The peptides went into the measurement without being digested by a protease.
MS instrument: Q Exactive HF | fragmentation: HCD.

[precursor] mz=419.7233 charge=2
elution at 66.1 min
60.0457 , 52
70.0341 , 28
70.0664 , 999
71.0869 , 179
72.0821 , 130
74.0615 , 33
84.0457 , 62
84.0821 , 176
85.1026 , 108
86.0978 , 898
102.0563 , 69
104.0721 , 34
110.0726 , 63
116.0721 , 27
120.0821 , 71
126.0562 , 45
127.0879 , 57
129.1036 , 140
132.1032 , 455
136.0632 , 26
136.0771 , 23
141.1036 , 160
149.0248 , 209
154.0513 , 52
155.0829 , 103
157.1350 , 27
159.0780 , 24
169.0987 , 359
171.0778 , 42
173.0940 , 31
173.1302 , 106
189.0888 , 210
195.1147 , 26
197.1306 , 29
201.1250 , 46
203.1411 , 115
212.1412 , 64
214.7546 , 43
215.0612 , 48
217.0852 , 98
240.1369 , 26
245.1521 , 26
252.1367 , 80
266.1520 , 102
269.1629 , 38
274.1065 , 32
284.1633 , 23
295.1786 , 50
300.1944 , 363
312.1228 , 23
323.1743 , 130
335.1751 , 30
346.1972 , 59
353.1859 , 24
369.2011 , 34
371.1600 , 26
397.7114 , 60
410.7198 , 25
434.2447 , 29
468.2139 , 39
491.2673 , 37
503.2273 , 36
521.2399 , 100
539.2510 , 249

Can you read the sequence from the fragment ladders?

For precursor m/z 419.7233 and charge 2+: neutral mass 837.432 Da.

The y series is read from the C-terminus and starts from water plus a proton (19.018):
y1 132.1032: +113.0854 = L/I
y2 203.1411: +71.0379 = A
y3 300.1944: +97.0533 = P
Last y ion to whole peptide (MH+): 538.24 = a gap of unknown composition

From a start of one proton (1.007), the b ions read from the N-terminal end:
b2 217.0852: +216.0779 = a gap (could be C + L/I, or D + T, or E + S, in either order)
b3 274.1065: +57.0213 = G
b4 371.1600: +97.0535 = P
b5 468.2139: +97.0539 = P
b6 539.2510: +71.0371 = A
MH+ minus water minus the last b ion: 281.18 = a gap of unknown composition

That gives [216.0779 Da]GPPAPAL; these steps do not settle the rest. Any L could be I.

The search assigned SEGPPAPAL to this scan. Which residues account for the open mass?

SE accounts for the 216.0779 gap (calc. 216.075).
The peptide's calculated mass is 837.423 Da.

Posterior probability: 99%
Peak labels:
70.0664: imm. P
86.0978: imm. L/I
132.1032: y1
300.1944: y3
169.0987: int(PA)
539.2510: b6
189.0888: a2
141.1036: int(PA-CO)
323.1743: int(GPPA)
203.1411: y2
155.0829: int(GP)
266.1520: int(PPA)
521.2399: b6-H2O
217.0852: b2
252.1367: int(GPP)
102.0563: imm. E
84.0457: imm. E-H2O
127.0879: int(GP-CO)
60.0457: a1
468.2139: b5
274.1065: b3
434.2447: int(PPAPA)
195.1147: int(PP)
240.1369: int(APA)
371.1600: b4
410.7198: prec-H2O++